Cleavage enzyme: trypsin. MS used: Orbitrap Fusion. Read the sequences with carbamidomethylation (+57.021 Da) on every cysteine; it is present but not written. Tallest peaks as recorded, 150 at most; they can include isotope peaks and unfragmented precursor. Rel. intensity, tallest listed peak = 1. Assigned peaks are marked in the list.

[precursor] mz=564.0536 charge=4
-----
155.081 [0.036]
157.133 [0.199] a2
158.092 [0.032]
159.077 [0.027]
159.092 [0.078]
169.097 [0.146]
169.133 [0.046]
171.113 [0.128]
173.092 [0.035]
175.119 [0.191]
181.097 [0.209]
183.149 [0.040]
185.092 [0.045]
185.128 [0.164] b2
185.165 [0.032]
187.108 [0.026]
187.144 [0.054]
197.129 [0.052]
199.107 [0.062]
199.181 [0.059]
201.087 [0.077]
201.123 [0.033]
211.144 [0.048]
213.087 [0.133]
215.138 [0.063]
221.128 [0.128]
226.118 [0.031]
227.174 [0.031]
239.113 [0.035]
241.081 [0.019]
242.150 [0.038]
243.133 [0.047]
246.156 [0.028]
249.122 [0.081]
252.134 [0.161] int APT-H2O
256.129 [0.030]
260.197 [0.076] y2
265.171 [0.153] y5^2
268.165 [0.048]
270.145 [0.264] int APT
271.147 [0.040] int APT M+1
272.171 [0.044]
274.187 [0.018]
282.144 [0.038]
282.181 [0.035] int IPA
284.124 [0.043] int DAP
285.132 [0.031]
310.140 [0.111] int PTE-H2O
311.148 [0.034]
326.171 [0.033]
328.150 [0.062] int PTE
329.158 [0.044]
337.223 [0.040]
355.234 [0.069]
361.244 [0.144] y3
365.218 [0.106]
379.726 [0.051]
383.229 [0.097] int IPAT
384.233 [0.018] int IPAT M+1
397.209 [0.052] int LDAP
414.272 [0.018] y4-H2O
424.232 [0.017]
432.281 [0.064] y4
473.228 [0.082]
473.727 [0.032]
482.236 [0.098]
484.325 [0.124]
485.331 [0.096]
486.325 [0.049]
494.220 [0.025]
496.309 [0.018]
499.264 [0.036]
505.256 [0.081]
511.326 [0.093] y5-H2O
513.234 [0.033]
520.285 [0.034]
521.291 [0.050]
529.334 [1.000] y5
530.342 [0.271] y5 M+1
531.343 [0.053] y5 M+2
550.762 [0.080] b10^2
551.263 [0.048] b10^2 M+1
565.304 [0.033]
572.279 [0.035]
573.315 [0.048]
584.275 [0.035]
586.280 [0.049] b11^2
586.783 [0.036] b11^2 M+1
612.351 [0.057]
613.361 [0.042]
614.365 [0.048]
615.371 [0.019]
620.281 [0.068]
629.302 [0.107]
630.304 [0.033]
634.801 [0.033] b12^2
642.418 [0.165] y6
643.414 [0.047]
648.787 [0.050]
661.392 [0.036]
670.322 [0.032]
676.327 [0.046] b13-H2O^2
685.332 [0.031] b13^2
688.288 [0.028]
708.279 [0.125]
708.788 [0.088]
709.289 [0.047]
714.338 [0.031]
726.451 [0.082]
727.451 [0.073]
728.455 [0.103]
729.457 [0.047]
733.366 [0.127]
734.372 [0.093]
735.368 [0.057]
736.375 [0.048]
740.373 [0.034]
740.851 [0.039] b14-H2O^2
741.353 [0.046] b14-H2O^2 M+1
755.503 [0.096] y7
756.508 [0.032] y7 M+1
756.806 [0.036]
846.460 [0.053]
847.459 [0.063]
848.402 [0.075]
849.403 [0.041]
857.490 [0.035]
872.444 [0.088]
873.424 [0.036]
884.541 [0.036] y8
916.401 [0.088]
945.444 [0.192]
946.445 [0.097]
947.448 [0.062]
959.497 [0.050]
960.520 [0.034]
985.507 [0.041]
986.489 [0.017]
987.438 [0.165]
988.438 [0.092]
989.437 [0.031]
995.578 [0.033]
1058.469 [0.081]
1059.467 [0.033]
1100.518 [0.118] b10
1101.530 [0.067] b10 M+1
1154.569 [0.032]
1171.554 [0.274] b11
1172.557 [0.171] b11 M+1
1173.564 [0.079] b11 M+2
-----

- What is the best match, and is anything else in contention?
    LASCGVHFLDAPTELIPATLK (confidence 99%)